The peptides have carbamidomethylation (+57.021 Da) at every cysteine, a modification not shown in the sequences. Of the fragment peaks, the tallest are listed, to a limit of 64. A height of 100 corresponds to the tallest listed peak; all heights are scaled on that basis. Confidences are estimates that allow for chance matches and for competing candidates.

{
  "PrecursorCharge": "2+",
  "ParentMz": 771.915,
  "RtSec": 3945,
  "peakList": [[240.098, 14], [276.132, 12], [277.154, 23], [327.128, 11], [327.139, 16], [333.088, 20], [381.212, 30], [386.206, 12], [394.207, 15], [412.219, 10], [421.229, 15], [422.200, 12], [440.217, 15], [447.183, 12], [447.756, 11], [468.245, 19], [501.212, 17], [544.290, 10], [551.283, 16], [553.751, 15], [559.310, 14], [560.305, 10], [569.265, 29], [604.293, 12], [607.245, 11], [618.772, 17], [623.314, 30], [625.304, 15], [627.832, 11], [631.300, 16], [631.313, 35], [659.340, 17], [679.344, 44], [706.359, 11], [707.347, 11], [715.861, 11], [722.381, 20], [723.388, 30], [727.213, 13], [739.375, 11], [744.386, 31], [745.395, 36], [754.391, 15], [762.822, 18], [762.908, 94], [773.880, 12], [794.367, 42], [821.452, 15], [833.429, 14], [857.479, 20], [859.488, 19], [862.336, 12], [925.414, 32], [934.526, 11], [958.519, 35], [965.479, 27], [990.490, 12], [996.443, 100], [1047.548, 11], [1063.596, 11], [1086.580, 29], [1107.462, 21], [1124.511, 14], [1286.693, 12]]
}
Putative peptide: QQSIQTLIYSYAK - 99%
Mods: none
Theoretical neutral mass: 1541.8090 Da
Intensity explained: 26%
Cleavages seen: 8 of 12
Fragment annotation: 762.908: prec-H2O^2+ | 958.519: y8 | 631.313: y5 | 744.386: y6 | 381.212: y3 | 1086.580: y9 | 857.479: y7 | 468.245: y4 | 440.217: b4-NH3 | 240.098: b2-NH3 | 1286.693: y11 | 327.128: b3-NH3

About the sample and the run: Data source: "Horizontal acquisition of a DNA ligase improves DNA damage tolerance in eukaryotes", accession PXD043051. The sample under study is from Adineta vaga. The digestion used trypsin. Measured on timsTOF Pro.